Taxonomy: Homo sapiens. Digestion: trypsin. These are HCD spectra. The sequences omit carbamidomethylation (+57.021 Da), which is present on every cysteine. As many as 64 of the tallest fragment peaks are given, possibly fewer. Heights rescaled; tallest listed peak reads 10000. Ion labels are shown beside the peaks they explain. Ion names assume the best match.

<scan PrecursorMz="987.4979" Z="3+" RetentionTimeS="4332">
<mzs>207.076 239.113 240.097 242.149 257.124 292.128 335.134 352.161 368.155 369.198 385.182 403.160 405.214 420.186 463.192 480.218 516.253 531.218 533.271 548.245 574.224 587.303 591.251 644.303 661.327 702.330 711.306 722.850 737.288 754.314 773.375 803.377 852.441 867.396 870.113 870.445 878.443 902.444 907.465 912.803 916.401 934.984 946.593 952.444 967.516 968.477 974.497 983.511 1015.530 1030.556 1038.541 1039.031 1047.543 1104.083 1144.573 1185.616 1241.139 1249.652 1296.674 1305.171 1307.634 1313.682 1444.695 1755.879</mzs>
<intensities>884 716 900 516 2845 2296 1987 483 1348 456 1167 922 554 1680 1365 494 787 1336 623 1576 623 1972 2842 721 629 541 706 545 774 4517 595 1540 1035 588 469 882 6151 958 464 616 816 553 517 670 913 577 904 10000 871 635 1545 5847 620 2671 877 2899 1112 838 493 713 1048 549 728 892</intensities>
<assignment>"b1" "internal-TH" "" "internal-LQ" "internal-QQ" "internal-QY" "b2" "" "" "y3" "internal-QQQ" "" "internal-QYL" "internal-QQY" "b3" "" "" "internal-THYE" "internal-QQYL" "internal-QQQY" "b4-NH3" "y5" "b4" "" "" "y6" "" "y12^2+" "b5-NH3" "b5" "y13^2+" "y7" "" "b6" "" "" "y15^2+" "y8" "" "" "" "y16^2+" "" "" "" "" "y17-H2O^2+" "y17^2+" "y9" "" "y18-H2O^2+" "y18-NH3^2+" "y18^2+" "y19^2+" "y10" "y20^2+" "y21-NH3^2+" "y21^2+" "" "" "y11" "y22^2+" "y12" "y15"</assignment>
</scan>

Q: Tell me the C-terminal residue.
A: Arginine [R].

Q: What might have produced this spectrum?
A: [Carbamyl]-YQQQYLQPLPLTHYELVTDAFGHR
Match confidence: 99%